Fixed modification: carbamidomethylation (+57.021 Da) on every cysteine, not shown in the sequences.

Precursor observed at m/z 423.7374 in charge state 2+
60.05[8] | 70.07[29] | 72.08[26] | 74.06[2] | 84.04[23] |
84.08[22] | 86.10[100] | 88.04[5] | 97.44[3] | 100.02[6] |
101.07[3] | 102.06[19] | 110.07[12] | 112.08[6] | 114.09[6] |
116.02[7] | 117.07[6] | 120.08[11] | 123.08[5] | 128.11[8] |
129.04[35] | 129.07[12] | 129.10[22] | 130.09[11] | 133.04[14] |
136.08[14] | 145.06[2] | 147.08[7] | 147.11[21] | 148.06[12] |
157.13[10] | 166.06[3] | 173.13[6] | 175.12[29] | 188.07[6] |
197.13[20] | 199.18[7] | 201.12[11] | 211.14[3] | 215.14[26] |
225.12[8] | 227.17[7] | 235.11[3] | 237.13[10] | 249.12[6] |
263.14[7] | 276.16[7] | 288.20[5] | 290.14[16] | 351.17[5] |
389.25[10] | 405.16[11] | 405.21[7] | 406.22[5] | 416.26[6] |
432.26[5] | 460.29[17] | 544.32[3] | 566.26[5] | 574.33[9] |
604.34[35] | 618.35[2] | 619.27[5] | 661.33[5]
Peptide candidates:
#1 EIGSALTR [high, 99%]
Mods: none
Chemical formula: C35H63N11O13
Monoisotopic mass: 845.4607 Da
Matched intensity: 37%
Cleavages seen: 5 of 7
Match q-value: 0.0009
Source protein: Protein MTSS 1 (Mtss1, Q8R1S4)
Order not shown by the fragments: E1-I2, G3-S4
What each peak is: y_1 = 175.12 | y_2 = 276.16 | y_3 = 389.25 | y_4 = 460.29 | y_6 = 604.34 | b_2-H2O = 225.12 | a_1 = 102.06 | a_2 = 215.14 | imm(S) = 60.05 | imm(T) = 74.06 | imm(E-H2O) = 84.04 | imm(L/I) = 86.10

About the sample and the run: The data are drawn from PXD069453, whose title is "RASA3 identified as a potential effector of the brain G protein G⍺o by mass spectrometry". Sample origin: Mus musculus. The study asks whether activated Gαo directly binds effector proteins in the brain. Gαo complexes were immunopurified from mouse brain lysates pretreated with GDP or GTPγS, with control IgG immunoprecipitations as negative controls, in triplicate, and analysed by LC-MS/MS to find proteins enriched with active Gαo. Protease used: trypsin. Instrument: Q Exactive Plus.